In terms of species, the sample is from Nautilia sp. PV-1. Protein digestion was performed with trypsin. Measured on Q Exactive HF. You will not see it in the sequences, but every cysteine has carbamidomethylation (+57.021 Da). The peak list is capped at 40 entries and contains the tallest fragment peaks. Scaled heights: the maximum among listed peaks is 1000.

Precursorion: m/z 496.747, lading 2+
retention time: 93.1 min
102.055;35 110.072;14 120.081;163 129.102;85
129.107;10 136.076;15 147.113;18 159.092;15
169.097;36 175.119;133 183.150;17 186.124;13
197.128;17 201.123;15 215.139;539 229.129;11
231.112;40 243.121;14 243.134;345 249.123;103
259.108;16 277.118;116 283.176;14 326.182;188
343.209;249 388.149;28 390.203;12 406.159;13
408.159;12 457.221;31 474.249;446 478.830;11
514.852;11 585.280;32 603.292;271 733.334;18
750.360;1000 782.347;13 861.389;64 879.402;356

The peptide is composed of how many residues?
Residue count: 8.

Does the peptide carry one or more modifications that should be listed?
Negative.

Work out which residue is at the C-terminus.
R (arginine).

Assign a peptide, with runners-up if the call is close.
IEFEMPAR
How sure: near certain, 99%

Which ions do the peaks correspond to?
  175.12 y_1
  343.21 y_3
  474.25 y_4
  603.29 y_5
  750.36 y_6
  879.40 y_7
  243.13 b_2
  390.20 b_3
  229.13 y_2-NH3
  326.18 y_3-NH3
  457.22 y_4-NH3
  585.28 y_5-H2O
  733.33 y_6-NH3
  861.39 y_7-H2O
  215.14 a_2
  169.10 internal PA
  249.12 internal EF-CO
  259.11 internal EF-H2O
  277.12 internal EF
  388.15 internal EFE-H2O
  406.16 internal EFE
  408.16 internal FEM
  102.06 immonium E
  120.08 immonium F

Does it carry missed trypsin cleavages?
No missed sites.

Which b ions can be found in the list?
b2 and b3.

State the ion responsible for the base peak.
Ion y_6 is the peak at m/z 750.360: the last 6 residues (FEMPAR), charge 1+.

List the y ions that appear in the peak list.
y1, y3, y4, y5, y6 and y7.